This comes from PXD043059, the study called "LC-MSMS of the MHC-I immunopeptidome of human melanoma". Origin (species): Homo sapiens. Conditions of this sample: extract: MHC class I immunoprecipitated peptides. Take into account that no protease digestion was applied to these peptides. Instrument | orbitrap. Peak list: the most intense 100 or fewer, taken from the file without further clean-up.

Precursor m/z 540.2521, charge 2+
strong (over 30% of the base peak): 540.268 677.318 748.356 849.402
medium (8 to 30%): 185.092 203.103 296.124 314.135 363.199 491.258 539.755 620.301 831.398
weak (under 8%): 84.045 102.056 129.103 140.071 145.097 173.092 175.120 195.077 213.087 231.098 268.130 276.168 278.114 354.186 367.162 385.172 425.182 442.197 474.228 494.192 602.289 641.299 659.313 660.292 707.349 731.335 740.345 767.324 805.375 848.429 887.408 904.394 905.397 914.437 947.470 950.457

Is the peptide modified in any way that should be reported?
No modification to report.

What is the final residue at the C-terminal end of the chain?
Arginine, written R.

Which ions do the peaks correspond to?
y1+ at 175.120; y2+ at 276.168; y3+ at 363.199; y4+ at 491.258; y5+ at 620.301; y6+ at 677.318; y7+ at 748.356; y8+ at 849.402; y9+ at 950.457; b2+ at 231.098; y4-NH3+ at 474.228; y5-H2O+ at 602.289; y6-H2O+ at 659.313; y6-NH3+ at 660.292; y7-NH3+ at 731.335; y8-H2O+ at 831.398; b2-H2O+ at 213.087; b3-H2O+ at 314.135; b4-H2O+ at 385.172; b5-H2O+ at 442.197; a1+ at 102.056; a2+ at 203.103; internal TA-CO at 145.097; internal TA at 173.092; imm(E-H2O) at 84.045

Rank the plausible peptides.
1. ETTAGEQSTR | 99%